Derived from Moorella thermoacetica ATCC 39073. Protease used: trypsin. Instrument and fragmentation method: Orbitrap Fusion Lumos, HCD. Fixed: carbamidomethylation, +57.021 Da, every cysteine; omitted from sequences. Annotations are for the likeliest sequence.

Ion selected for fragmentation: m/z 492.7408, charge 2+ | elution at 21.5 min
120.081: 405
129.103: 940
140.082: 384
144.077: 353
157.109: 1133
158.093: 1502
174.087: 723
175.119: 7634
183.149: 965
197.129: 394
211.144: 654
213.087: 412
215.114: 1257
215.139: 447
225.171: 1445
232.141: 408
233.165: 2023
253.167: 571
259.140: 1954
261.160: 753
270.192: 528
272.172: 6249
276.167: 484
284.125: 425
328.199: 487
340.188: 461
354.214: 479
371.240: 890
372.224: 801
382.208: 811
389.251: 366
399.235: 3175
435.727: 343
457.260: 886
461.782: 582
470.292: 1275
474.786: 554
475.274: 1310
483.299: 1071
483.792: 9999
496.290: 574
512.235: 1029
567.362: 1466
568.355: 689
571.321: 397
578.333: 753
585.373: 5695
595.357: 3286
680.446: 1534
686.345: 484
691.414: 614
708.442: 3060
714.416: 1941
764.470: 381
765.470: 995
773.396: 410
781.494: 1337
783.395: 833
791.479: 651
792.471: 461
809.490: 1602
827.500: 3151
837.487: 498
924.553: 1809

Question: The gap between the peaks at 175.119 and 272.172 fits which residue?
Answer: Observed 97.053, residue mass 97.053, matched to proline (P).

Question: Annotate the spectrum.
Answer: 157.109: y1-H2O; 158.093: y1-NH3; 174.087: a2; 175.119: y1; 272.172: y2; 284.125: internal PDA; 512.235: internal PDALD; 571.321: y5; 686.345: y6; 783.395: y7

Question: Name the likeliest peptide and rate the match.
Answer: NSPDALDPR, 99%
Probably co-isolated: RLEPVLTR (2+, m/z 492.31): 270.192: b2; 276.167: y2; 389.251: y3; 399.235: b3; 496.290: b4; 585.373: y5; 595.357: b5; 708.442: b6; 714.416: y6; 809.490: b7; 827.500: y7